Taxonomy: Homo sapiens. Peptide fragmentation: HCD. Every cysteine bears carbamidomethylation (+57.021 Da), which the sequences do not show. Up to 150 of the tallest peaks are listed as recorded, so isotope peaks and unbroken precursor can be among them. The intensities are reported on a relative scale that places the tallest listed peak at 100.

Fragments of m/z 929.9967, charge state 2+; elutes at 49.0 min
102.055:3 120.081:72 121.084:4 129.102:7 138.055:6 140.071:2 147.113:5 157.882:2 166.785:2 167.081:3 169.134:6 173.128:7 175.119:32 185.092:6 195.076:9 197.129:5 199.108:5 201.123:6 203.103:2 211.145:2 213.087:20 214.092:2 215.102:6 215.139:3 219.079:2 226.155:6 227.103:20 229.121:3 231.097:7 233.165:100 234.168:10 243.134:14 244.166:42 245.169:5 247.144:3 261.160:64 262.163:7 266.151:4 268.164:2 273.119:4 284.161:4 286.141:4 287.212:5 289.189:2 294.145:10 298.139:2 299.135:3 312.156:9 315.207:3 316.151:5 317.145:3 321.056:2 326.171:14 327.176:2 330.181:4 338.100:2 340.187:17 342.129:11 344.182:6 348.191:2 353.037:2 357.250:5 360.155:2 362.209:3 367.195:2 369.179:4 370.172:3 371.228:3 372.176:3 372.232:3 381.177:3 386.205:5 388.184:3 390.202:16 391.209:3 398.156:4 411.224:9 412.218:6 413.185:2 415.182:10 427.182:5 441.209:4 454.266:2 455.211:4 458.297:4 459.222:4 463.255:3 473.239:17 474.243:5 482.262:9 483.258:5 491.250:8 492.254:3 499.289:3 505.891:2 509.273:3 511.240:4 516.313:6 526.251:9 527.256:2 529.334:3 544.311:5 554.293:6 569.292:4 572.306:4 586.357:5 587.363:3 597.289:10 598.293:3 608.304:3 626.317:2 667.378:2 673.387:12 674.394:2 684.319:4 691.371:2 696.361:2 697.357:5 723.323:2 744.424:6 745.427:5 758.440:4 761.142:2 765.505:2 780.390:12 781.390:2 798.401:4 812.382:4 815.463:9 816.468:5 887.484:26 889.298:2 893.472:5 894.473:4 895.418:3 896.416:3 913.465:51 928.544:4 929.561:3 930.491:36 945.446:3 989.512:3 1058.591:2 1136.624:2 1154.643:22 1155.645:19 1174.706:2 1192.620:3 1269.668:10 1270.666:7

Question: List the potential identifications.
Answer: FLETVDPELAASGATLPK [99%]

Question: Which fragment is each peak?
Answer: immonium E 102.055, immonium F 120.081, immonium F 13C 121.084, y_1-H2O 129.102, y_1 147.113, internal TV-CO 173.128, internal DP-CO 185.092, internal TL-H2O 197.129, internal PE-CO 199.108, internal TV 201.123, internal ET-CO 203.103, internal LP 211.145, internal DP 213.087, internal DP 13C 214.092, internal VD 215.102, internal TL 215.139, y_2-H2O 226.155, internal PE 227.103, internal ET 231.097, a_2 233.165, a_2 13C 234.168, internal LE 243.134, y_2 244.166, y_2 13C 245.169, b_2 261.160, b_2 13C 262.163, internal TVD-H2O 298.139, internal VDP 312.156, internal TVD 316.151, internal SGAT 317.145, internal LET-H2O 326.171, internal LET-H2O 13C 327.176, internal PEL 340.187, internal DPE 342.129, internal LET 344.182, y_3 357.250, a_3 362.209, b_3 390.202, b_3 13C 391.209, internal PELA 411.224, internal DPEL 455.211, y_4 458.297, a_4 463.255, b_4-H2O 473.239, b_4-H2O 13C 474.243, internal PELAA 482.262, b_4 491.250, b_4 13C 492.254, y_5 529.334, internal PELAAS 569.292, b_5-H2O 572.306, y_6 586.357, y_6 13C 587.363, y_7 673.387, y_7 13C 674.394, y_8 744.424, y_8 13C 745.427, y_9 815.463, y_9 13C 816.468, y_12-H2O 1136.624, y_12 1154.643, y_12 13C 1155.645, y_13 1269.668, y_13 13C 1270.666